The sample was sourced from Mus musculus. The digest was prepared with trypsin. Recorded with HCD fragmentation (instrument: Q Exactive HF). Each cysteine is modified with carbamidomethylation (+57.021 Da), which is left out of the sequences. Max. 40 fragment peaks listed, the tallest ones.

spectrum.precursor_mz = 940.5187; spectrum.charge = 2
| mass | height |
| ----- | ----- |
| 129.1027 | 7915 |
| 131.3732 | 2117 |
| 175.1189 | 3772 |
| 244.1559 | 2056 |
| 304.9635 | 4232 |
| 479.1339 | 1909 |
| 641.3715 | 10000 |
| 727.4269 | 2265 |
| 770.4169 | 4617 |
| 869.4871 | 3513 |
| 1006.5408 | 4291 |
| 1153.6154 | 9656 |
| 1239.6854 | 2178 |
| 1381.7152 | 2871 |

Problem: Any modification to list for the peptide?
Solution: None.

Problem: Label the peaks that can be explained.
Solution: 175.1189 y1 +R, 641.3715 y5, 770.4169 y6 +E, 869.4871 y7 +V, 1006.5408 y8 +H, 1153.6154 y9 +F, 1381.7152 y11 +EV, 727.4269 b6, 1239.6854 b10

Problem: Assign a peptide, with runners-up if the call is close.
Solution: KKIEEVFHVEPQLQR
Confidence: 0.99

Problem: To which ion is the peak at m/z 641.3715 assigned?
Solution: The ion observed at m/z 641.3715 is y5. It represents the last 5 residues (PQLQR), charge 1+.

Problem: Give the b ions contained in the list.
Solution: b6 and b10.